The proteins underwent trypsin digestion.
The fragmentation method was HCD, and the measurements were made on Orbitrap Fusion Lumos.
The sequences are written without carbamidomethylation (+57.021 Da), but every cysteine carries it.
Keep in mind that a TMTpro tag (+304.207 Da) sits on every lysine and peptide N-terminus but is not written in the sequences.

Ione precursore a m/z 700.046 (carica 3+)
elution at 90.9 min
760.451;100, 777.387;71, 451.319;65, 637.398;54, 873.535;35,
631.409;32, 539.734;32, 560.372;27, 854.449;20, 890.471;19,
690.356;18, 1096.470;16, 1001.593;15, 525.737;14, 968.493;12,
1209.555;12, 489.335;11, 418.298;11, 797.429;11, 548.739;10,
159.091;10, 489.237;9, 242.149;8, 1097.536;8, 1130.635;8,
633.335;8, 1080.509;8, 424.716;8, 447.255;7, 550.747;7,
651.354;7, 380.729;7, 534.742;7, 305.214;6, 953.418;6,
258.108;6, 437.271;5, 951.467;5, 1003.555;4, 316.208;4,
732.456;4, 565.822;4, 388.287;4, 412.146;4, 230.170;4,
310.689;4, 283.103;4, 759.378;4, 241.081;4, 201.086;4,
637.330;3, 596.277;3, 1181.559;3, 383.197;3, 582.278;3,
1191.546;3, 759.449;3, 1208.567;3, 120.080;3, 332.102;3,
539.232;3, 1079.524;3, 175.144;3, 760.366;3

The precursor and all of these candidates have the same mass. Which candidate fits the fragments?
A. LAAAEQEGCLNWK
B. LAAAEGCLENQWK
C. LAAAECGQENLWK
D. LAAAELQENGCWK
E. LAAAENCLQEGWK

Answer: D

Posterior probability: 99%
Assignments:
ion	m/z
immonium W	159.091
int. AE	201.086
int. LQ	242.149
int. QE	258.108
cleaved tag	305.214
y2-NH3^2	310.689
int. NGC	332.102
b1	418.298
y1	451.319
b2	489.335
b3	560.372
b4	631.409
y2	637.398
a5	732.456
b5	760.451
y3	797.429
y4	854.449
b6	873.535
y5-NH3	951.467
y5	968.493
b7	1001.593
y6-H2O	1079.524
y6-NH3	1080.509
y6	1097.536
b8	1130.635
y7-NH3	1208.567